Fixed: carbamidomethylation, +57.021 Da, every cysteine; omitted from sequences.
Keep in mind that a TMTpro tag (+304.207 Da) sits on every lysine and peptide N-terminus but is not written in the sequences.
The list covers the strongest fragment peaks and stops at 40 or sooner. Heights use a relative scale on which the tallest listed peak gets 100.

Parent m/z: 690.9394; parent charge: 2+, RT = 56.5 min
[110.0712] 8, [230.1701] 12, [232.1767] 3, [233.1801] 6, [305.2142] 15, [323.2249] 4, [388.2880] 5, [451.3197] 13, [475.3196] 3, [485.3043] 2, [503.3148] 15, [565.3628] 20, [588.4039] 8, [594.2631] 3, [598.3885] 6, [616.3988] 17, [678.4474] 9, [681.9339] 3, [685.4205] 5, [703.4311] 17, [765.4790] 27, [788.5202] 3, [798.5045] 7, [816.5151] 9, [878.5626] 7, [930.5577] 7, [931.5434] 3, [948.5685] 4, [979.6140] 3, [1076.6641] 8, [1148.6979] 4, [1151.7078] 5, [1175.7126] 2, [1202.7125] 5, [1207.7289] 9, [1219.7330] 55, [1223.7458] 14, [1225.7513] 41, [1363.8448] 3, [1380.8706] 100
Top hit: PTISINK
Certainty: 99%
Formula: C50[13C]14H111N11[15N]4O17 | Calculated monoisotopic mass: 1379.8633 Da | Mass error: +0.7 ppm | Cleavages seen: 6 of 6 | Measured neutral mass: 1379.864 Da | Cleavage: one end was not made by the enzyme | Residues whose order the peaks leave open: none
Labelled peaks:
1380.8706	parent
765.4790	y4
565.3628	y2
703.4311	b4
616.3988	b3
503.3148	b2
305.2142	whole tag
451.3197	y1
678.4474	y3
816.5151	b5
588.4039	a3
878.5626	y5
798.5045	b5-18
930.5577	b6
598.3885	b3-18
685.4205	b4-18
681.9339	parent-18(2+)
788.5202	a5
979.6140	y6
475.3196	a2
485.3043	b2-18

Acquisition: Source species: Rattus norvegicus. Sample conditions: material: hippocampus; time: young adult (8 weeks old at start); tmt mix: ethanol gavage and water gavage rats; fraction: 15. The enzyme used for digestion was trypsin. Recorded on Q Exactive HF.